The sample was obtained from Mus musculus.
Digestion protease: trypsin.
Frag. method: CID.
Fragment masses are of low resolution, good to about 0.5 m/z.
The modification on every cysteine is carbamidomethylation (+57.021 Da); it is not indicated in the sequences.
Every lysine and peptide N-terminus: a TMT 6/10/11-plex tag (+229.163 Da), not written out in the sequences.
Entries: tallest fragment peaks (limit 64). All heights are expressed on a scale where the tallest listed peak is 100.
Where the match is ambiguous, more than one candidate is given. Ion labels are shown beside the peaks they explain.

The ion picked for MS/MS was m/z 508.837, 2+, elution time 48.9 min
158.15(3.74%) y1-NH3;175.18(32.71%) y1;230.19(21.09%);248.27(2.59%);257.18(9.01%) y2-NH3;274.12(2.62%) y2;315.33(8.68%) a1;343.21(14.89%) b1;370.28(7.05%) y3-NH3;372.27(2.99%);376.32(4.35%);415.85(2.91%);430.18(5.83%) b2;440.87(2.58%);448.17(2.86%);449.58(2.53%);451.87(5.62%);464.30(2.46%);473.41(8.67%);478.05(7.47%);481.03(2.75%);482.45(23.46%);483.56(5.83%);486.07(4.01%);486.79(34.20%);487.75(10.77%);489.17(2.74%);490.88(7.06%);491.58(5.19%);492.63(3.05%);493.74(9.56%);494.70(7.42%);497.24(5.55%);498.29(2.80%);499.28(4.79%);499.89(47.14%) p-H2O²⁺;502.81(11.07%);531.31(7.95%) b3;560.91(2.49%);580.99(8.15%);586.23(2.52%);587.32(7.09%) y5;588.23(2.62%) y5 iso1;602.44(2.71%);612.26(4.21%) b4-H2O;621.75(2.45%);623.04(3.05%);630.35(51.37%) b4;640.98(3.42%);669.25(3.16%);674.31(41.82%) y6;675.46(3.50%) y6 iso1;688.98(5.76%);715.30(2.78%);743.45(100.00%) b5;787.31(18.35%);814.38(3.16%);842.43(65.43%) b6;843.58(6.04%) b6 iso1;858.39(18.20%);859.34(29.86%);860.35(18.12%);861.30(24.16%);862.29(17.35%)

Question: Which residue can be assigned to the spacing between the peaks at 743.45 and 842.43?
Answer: With a residue mass of 99.07, valine (V) matches the gap of 98.98.

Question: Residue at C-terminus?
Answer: Arginine, symbol R.

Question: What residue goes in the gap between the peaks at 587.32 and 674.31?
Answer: Measured gap 86.99 versus residue mass 87.03: a match to serine (S).

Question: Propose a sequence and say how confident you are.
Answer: LSTVLVR (prob. 98%)

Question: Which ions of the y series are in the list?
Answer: y1, y2, y5 and y6.